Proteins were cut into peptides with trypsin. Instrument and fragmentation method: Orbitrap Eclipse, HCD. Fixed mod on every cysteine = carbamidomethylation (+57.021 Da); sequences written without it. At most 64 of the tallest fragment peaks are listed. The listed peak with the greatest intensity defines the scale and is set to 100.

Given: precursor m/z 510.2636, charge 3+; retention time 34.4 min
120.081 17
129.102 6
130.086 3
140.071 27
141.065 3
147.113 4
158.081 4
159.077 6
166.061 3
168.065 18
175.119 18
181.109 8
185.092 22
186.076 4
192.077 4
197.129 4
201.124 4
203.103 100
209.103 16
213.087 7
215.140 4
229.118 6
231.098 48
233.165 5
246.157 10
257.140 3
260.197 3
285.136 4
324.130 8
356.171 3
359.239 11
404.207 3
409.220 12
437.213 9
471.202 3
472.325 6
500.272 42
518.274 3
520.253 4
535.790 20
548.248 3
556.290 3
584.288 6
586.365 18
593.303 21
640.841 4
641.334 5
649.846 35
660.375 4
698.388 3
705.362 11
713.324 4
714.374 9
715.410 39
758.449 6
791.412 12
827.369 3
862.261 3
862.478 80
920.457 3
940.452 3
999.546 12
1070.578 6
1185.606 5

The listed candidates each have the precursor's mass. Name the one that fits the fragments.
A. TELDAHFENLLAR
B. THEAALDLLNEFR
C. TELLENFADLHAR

(A)
Matching b and y ions: 16 for A, 2 for B and 7 for C.

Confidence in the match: confident
Peak labels: 120.081 (immonium F); 175.119 (y1); 181.109 (internal AH-CO); 201.124 (internal LD-CO); 203.103 (a2); 209.103 (internal AH); 213.087 (b2-H2O); 229.118 (internal LD); 231.098 (b2); 246.157 (y2); 257.140 (internal HF-CO); 285.136 (internal HF); 324.130 (internal DAH); 356.171 (internal AHF); 359.239 (y3); 437.213 (internal LDAH); 471.202 (internal DAHF); 472.325 (y4); 500.272 (y8++); 535.790 (y9++); 586.365 (y5); 593.303 (y10++); 640.841 (y11-H2O++); 641.334 (y11-NH3++); 649.846 (y11++); 698.388 (y6-NH3); 705.362 (y12-H2O++); 714.374 (y12++); 715.410 (y6); 862.478 (y7); 999.546 (y8); 1070.578 (y9); 1185.606 (y10)